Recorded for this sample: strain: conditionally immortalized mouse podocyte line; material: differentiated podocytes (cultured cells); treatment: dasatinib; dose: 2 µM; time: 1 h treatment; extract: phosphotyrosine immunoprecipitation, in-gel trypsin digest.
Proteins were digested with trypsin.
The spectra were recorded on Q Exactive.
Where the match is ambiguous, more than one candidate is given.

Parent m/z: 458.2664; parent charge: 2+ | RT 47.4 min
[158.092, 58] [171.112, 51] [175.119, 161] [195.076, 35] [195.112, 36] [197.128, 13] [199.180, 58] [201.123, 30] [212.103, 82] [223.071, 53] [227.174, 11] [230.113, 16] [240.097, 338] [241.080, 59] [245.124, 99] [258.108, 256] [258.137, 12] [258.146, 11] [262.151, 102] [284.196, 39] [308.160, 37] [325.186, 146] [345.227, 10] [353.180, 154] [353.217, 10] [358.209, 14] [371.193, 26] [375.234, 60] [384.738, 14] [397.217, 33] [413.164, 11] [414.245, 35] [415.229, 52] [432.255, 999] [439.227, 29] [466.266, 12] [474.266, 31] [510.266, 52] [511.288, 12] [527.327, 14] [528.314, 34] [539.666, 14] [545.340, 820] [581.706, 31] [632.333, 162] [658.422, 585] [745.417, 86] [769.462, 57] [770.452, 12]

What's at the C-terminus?
Arginine (R)

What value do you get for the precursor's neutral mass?
By the relation M = (m/z − 1.00728) × 2, M is 914.518 Da.

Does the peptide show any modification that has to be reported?
Negative.

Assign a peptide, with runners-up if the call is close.
EQIIGLSR [0.99]

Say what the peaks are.
y4 at 432.255; y5 at 545.340; y6 at 658.422; b2-H2O at 240.097; b2 at 258.108; y1 at 175.119; b3-H2O at 353.180; y2 at 262.151; y2-NH3 at 245.124; y3 at 375.234; b2-NH3 at 241.080; II-CO internal at 199.180; y1-NH3 at 158.092; y7-NH3 at 769.462; y4-NH3 at 415.229; IG internal at 171.112; IIG internal at 284.196; y4-H2O at 414.245; y5-NH3 at 528.314; LS internal at 201.123; b3 at 371.193; a2 at 230.113; y3-NH3 at 358.209; y5-H2O at 527.327; y7-H2O++ at 384.738; b4-H2O at 466.266; II internal at 227.174; GLS internal at 258.146

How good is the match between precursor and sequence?
Referenced to the computed m/z of 458.2665, the error is -0.3 ppm.

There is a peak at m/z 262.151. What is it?
m/z 262.151 is identified as y2, representing the last 2 residues (SR), charge 1+.